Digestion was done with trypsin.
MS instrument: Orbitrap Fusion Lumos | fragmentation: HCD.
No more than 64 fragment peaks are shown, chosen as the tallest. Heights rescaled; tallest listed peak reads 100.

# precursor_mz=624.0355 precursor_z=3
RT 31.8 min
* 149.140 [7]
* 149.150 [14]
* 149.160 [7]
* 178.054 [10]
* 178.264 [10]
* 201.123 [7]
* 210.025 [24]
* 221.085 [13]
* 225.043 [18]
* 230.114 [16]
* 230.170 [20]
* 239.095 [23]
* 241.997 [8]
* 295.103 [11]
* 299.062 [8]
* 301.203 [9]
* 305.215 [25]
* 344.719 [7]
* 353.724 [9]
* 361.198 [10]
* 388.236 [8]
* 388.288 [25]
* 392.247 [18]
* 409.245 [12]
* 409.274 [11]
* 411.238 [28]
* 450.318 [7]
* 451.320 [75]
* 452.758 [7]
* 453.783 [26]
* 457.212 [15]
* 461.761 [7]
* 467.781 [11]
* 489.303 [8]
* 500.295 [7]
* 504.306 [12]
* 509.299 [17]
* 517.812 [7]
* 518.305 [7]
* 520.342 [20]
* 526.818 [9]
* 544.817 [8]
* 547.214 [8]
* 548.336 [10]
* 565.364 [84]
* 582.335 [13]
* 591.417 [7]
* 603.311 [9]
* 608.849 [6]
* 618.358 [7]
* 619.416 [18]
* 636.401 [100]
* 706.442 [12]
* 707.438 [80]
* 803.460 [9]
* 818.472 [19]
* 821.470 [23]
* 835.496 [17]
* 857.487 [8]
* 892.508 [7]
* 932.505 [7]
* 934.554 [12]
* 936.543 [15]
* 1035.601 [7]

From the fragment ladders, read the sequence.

In neutral form, the 3+ precursor at m/z 624.0355 has a mass of 1869.085 Da.

Series: y; read from: C-terminus; start: water plus a proton (19.018):
y1 451.320: +432.302 = K(+304.21)
y2 565.364: +114.044 = N
y3 636.401: +71.037 = A
y4 707.438: +71.037 = A
y5 835.496: +128.058 = Q
y6 936.543: +101.047 = T
The gap from the last y ion to the whole peptide (MH+) is 933.55, which corresponds to a gap that this step does not resolve

b series (read from the N-terminus; start 1.007, a proton):
b2 520.342: +519.335 = a gap that could be K(+304.21) + S
b3 619.416: +99.074 = V
b4 706.442: +87.026 = S
b5 821.470: +115.028 = D
b6 934.554: +113.084 = L/I
b7 1035.601: +101.047 = T

Putting the steps together: <gap 519.335>VSDLTQAANK(tmtpro). This is not a full sequence. Leu and Ile weigh the same, so both are written L.

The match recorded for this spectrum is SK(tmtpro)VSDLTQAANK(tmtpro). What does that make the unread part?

519.335 = SK(tmtpro) (calculated 519.334)
Its calculated mass is 1869.082 Da, and the precursor gives 1869.085.

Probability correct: 99%
Interpreted peaks: 230.114 int(TQ), 301.203 b3-H2O²⁺, 305.215 intact tag, 344.719 b4-H2O²⁺, 353.724 b4²⁺, 411.238 b5²⁺, 451.320 y1, 467.781 b6²⁺, 509.299 b7-H2O²⁺, 518.305 b7²⁺, 520.342 b2, 548.336 y2-NH3, 565.364 y2, 582.335 b8²⁺, 591.417 a3, 608.849 b9-H2O²⁺, 618.358 precursor-NH3³⁺, 619.416 b3, 636.401 y3, 706.442 b4, 707.438 y4, 803.460 b5-H2O, 818.472 y5-NH3, 821.470 b5, 835.496 y5, 934.554 b6, 936.543 y6, 1035.601 b7